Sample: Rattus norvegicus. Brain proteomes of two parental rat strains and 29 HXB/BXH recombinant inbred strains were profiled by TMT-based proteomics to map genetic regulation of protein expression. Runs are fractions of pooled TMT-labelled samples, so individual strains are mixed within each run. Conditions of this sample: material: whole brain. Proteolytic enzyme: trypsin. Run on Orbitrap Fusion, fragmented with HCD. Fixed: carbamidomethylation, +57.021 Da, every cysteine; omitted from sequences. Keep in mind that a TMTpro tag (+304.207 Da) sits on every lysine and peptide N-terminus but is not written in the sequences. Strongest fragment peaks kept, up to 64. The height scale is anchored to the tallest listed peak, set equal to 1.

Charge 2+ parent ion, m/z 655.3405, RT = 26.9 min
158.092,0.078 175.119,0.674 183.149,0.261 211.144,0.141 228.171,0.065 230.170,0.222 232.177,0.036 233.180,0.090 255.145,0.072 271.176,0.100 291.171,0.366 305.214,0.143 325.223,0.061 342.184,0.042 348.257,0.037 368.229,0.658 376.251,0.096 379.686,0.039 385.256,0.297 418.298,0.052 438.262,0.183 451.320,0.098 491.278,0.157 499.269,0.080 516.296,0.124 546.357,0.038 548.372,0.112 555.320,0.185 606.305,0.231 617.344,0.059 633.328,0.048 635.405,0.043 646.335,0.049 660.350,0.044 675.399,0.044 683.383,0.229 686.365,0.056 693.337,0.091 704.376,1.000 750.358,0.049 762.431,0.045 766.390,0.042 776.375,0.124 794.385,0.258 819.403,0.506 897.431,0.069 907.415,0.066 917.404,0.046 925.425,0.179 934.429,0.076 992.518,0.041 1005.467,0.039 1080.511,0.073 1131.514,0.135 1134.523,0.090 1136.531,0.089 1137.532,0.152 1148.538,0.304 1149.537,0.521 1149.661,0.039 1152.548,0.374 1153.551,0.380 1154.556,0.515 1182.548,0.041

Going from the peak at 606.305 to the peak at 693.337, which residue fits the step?
The two peaks differ by 87.032; this matches serine (S), residue mass 87.032.

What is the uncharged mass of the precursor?
1308.666 Da, obtained as 2 × (m/z − 1.00728).

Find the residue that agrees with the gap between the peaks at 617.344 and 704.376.
The residue matching the gap of 87.032 is serine (S), residue mass 87.032.

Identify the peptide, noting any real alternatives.
ADDSTMPIR
Confidence in the match: 0.99

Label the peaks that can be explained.
158.092	y1-NH3
175.119	y1
183.149	int(PI-CO)
211.144	int(PI)
271.176	y2-NH3
305.214	tag ion
342.184	int(MPI)
348.257	a1
368.229	y3-NH3
376.251	b1
385.256	y3
491.278	b2
499.269	y4-NH3
516.296	y4
606.305	b3
617.344	y5
646.335	prec-H2O²⁺
686.365	y6-H2O
693.337	b4
704.376	y6
766.390	a5
776.375	b5-H2O
794.385	b5
819.403	y7
897.431	a6
907.415	b6-H2O
917.404	y8-NH3
925.425	b6
934.429	y8

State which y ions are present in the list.
y1, y3, y4, y5, y6, y7 and y8.

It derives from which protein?
Heterochromatin protein 1-binding protein 3 (Hp1bp3, Q6P747), residues 34 to 42.

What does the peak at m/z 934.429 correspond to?
The signal at m/z 934.429 corresponds to y8, namely the last 8 residues (DDSTMPIR), charge 1+.